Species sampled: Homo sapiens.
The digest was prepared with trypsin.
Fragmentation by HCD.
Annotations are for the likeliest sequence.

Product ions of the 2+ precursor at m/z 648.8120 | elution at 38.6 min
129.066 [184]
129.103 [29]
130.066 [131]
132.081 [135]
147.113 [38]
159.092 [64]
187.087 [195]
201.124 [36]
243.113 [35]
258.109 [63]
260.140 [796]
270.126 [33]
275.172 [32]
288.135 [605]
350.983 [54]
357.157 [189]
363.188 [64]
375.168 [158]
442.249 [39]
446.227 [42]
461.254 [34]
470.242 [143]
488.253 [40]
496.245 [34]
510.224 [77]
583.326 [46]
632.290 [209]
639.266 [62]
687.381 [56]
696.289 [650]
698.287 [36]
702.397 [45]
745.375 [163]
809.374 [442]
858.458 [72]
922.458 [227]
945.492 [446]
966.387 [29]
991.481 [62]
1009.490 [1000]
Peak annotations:
147.113  y1 +K
363.188  y3 +SE
510.224  y4 +M[+15.9949]
639.266  y5 +E
696.289  y6 +G
809.374  y7 +L
922.458  y8 +L
1009.490  y9 +S
288.135  b2 +TW
375.168  b3 +S
488.253  b4 +L
129.103  y1-H2O
446.227  y4-CH4SO
632.290  y6-CH4SO
745.375  y7-CH4SO
858.458  y8-CH4SO
945.492  y9-CH4SO
991.481  y9-H2O
496.245  y9-H2O^2+
270.126  b2-H2O
357.157  b3-H2O
470.242  b4-H2O
583.326  b5-H2O
260.140  a2
201.124  internal SL
159.092  imm(W)
Peptide call: TWSLLGEM[+15.9949]SEK
Confidence: very strong
Elemental formula: C56H89N13O20S
Protein: Uncharacterized protein C3orf62 (C3orf62, Q6ZUJ4)
Location: 6-16
Neutral mass: 1295.609 Da
Order taken from the database: T1-W2, S9-E10